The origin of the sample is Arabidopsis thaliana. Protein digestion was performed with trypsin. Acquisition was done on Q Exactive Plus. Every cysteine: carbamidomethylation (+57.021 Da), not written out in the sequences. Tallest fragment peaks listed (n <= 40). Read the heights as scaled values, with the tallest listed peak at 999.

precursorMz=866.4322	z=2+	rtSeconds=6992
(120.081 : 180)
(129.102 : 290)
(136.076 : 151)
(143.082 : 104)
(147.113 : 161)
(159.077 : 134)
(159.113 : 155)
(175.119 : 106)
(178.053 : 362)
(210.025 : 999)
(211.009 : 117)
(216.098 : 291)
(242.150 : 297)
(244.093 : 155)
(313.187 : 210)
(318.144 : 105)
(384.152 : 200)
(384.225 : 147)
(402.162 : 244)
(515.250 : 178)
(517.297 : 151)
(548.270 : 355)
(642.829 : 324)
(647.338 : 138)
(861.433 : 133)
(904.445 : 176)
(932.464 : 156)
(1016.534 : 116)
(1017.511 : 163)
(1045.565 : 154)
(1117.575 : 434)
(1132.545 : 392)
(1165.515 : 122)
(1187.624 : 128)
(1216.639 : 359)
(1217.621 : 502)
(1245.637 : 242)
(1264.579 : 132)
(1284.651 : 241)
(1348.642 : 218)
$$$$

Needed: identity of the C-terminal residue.
That is lysine (K).

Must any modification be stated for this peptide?
None to report.

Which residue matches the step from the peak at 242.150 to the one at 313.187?
A difference of 71.037 is observed; it matches alanine (A), residue mass 71.037.

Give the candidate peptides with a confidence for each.
1) AAVAAMGDLADVVGENTK	very high

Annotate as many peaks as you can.
129.10 = y1-H2O; 143.08 = b2; 147.11 = y1; 242.15 = b3; 313.19 = b4; 384.23 = b5; 402.16 = GENT internal; 548.27 = y5; 647.34 = y6; 861.43 = y8; 932.46 = y9; 1045.57 = y10; 1348.64 = y13

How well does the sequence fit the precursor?
The mass error is -0.6 ppm, as the calculated m/z is 866.4327.

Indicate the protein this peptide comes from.
Importin N-terminal domain-containing protein (AXX17_At3g08530, A0A178VBV4), residues 814 to 831 (shared; other genes: 9).